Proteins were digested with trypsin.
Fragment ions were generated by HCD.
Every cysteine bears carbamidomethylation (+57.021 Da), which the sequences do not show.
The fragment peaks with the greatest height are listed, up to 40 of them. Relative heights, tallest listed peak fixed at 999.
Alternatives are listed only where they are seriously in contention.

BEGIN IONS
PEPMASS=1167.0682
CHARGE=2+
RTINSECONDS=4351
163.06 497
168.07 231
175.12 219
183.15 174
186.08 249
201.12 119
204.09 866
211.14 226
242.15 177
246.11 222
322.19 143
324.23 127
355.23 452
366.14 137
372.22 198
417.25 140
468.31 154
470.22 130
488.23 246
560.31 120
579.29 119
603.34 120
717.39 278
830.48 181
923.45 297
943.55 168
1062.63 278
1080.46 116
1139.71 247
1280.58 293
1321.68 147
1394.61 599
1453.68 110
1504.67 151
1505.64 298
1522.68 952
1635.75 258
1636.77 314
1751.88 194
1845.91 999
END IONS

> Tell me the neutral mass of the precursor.
Result 2332.122 Da; calc: (m/z − 1.00728) × 2.

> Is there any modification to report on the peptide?
No, none.

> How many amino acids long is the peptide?
Number of residues: 20.

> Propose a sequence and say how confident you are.
- TGSLEPLIQNLSNEEEQEFR, very high, 99%

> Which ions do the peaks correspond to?
175.12 y1, 322.19 y2, 579.29 y4, 1080.46 y8, 1280.58 y10, 1394.61 y11, 1522.68 y12, 1635.75 y13, 1845.91 y15, 923.45 y15^2, 246.11 b3, 488.23 b5, 1504.67 y12-H2O, 1505.64 y12-NH3, 470.22 b5-H2O, 183.15 int. PL-CO, 201.12 int. SL, 211.14 int. PL, 242.15 int. IQ, 324.23 int. PLI, 355.23 int. LIQ, 1636.77 y13 M+1

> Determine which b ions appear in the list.
b3 and b5.

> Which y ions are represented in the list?
y1, y2, y4, y8, y10, y11, y12, y13 and y15.

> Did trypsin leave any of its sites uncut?
Missed cleavages: none.